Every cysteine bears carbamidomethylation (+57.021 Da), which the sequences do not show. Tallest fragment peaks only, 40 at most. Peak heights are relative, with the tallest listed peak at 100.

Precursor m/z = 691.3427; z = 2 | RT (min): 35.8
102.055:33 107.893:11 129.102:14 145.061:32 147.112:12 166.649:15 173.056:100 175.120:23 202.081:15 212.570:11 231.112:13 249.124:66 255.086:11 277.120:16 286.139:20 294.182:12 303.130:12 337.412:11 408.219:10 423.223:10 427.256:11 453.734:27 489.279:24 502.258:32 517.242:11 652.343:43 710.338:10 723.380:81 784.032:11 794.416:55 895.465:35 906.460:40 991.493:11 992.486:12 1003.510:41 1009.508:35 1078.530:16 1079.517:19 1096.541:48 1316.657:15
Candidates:
1) [Carbamyl]-ELSNTAAYQSVR [very strong]
Modifications: carbamylation on the N-terminus; Molecular formula: C57H92N18O22; Mass error: +5.4 ppm; Protein's organism: Homo sapiens
Peak identities: imm(E) 102.055, a1 145.061, b1 173.056, y1 175.120, internal SN 202.081, b2 286.139, internal SNT 303.130, y4 489.279, y5 652.343, y6 723.380, y7 794.416, y8 895.465, y9-H2O 991.493, y9-NH3 992.486, y9 1009.508, y10-H2O 1078.530, y10-NH3 1079.517, y10 1096.541

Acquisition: Sample from Homo sapiens. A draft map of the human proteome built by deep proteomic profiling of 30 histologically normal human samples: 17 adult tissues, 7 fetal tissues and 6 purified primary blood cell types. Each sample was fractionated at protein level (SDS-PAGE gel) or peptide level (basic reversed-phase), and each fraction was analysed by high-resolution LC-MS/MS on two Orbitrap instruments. Sample details: clinical group: histologically normal; time: adult; material: kidney; extract: basic reversed-phase peptide fractionation; method: basic reversed-phase fractionation, LTQ Orbitrap Velos; fraction: 20. The proteins were cleaved with trypsin. The spectra were recorded with HCD fragmentation.